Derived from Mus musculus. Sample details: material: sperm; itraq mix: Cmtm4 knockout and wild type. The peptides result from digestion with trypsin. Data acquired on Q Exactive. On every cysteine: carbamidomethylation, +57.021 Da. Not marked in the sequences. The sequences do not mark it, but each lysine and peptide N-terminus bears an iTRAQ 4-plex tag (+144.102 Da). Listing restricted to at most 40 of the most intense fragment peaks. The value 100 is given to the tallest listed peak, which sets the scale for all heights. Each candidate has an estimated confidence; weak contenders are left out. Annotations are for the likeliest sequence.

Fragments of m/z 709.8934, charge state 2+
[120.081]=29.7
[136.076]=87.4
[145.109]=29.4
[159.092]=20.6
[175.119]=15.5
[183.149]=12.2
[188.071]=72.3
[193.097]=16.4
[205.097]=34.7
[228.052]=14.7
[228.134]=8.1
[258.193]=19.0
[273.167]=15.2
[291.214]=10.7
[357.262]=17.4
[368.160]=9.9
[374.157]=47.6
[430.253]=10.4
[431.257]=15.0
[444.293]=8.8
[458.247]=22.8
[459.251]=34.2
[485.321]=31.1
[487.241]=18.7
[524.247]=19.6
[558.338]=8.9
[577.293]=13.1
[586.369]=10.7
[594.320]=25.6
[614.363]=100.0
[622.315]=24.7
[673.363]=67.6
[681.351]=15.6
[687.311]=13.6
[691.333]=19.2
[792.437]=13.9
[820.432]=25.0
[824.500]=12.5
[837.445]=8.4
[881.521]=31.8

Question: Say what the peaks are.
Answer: 136.076 is imm Y, 145.109 is intact tag, 159.092 is imm W, 205.097 is y1, 228.134 is internal GLG, 258.193 is b1, 357.262 is b2, 368.160 is y2, 485.321 is b3, 586.369 is a4, 614.363 is b4, 824.500 is b6, 881.521 is b7

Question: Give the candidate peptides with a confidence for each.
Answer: IVQEPLGLGYW - 99%

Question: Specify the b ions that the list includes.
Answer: b1, b2, b3, b4, b6 and b7.

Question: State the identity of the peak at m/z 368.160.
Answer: The peak at m/z 368.160 is y2: the last 2 residues (YW), charge 1+.

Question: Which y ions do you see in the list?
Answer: y1 and y2.

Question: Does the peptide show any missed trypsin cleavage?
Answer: None present.